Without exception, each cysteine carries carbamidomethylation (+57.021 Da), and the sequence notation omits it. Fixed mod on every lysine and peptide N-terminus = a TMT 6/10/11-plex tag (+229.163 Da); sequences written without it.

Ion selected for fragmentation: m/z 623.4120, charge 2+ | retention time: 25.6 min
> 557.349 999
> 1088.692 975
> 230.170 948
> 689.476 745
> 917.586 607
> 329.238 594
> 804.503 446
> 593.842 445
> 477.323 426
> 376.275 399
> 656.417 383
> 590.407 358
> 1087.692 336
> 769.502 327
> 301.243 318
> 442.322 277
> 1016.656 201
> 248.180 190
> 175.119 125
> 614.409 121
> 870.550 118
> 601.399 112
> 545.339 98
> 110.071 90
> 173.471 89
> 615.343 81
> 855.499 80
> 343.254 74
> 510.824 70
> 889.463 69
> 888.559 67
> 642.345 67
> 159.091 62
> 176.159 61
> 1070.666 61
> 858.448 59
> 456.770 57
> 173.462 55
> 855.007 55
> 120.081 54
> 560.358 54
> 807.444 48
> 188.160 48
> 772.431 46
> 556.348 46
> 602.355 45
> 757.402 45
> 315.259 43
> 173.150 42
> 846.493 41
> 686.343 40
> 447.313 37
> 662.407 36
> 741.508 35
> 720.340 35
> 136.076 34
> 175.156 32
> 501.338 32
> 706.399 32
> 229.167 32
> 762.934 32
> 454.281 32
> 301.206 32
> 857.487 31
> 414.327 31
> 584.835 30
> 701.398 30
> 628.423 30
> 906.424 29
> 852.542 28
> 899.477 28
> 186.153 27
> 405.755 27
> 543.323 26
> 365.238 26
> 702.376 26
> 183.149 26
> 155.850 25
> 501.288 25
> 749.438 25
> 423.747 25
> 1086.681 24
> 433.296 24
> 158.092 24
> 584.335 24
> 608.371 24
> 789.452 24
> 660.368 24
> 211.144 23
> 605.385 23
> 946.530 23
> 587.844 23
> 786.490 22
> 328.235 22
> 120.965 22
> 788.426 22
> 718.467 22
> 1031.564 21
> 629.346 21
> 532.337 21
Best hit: VLDVITK (very strong, 99%)
Mods: only the fixed ones; Molecular formula: C52[13C]8H106N10[15N]2O15; Theoretical neutral mass: 1244.8110 Da; Mass error: -1.2 ppm; Source protein: Alpha-glucuronidase (aguA, G0S1X2); Position in protein: 519-525
Peak identities: 230.170 tag ion, 301.243 a1, 329.238 b1, 376.275 y1, 414.327 a2, 442.322 b2, 477.323 y2, 557.349 b3, 590.407 y3, 614.409 prec-18^2+, 628.423 a4, 656.417 b4, 689.476 y4, 741.508 a5, 769.502 b5, 786.490 y5-18, 804.503 y5, 852.542 b6-18, 870.550 b6, 917.586 y6

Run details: Sample origin: Thermochaetoides thermophila. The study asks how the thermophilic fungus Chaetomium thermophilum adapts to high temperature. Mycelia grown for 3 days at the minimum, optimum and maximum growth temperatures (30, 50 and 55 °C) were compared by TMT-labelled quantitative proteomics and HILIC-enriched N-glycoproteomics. Sample conditions: strain: CGMCC 3.17990; material: mycelium; medium: CCM medium; time: 3 days growth; temperature: 30, 50 and 55 °C mixed in one TMT set; fraction: 15. The proteins underwent trypsin digestion. How were the spectra acquired? On Q Exactive Plus, using HCD.